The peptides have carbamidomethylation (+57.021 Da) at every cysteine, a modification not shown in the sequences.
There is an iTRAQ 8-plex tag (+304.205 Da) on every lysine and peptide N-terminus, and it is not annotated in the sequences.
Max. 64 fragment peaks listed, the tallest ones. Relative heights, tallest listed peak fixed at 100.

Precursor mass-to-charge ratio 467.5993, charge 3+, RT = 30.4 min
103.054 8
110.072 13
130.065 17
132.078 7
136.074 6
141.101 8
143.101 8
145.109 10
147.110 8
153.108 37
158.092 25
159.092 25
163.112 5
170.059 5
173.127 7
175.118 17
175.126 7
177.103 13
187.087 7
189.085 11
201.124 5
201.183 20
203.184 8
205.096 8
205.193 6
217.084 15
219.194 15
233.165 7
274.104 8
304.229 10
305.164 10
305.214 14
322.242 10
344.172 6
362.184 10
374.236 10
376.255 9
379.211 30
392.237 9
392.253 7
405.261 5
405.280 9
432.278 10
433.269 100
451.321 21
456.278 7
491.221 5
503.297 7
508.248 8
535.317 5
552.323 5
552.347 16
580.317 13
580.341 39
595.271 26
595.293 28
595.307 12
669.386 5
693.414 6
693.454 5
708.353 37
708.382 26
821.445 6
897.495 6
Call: QFLLSEGFR [0.99]
Modified residues: only the fixed ones; Precursor mass error: -0.4 ppm; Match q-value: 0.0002; Residues the ladder does not order: G7-F8
Peaks accounted for: 175.118 [y1]; 379.211 [y3]; 508.248 [y4]; 595.293 [y5]; 708.353 [y6]; 821.445 [y7]; 433.269 [b1]; 580.341 [b2]; 693.414 [b3]; 158.092 [y1-17]; 305.164 [y2-17]; 362.184 [y3-17]; 491.221 [y4-17]; 405.280 [a1]; 552.347 [a2]; 274.104 [int. SEG]

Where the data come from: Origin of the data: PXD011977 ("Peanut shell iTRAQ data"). Sample origin: Arachis hypogaea. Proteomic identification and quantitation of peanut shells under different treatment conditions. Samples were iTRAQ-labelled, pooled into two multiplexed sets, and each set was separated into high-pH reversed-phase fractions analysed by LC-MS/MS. The sample: run type: fraction series; material: shell; extract: high-pH reversed-phase peptide fraction; itraq channels: mixed treatment conditions. Protease: trypsin. Instrument used: TripleTOF 5600.